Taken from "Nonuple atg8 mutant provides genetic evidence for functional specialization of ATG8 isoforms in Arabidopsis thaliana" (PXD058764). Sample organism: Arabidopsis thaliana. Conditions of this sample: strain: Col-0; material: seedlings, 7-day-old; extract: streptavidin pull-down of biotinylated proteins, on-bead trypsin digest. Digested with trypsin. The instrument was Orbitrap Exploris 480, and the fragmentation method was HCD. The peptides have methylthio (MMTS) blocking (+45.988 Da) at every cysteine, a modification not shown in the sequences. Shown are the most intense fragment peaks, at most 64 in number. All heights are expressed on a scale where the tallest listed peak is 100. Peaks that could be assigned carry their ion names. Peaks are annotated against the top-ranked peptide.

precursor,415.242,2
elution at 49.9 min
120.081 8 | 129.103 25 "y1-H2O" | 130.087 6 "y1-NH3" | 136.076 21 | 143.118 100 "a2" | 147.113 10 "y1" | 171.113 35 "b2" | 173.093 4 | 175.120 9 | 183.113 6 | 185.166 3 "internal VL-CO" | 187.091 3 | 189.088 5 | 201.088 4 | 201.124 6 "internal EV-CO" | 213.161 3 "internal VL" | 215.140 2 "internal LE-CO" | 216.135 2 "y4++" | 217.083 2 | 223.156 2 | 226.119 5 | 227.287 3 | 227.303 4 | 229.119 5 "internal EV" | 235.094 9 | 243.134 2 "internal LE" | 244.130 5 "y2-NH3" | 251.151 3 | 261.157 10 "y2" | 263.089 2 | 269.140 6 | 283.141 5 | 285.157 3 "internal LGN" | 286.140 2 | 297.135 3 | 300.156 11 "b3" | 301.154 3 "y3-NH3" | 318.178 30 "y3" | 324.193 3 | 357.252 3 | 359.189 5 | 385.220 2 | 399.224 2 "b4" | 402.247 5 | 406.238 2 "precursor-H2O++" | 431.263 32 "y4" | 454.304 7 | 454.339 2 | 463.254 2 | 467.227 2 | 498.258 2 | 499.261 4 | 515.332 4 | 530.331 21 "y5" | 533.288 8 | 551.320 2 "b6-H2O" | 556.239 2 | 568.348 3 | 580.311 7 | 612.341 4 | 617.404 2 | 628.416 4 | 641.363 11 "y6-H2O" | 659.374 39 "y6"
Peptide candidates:
- GLEVLGNK	secure
PTMs: none; Elemental formula: C36H64N10O12; Matched intensity: 68%; Bonds covered: 6 of 7; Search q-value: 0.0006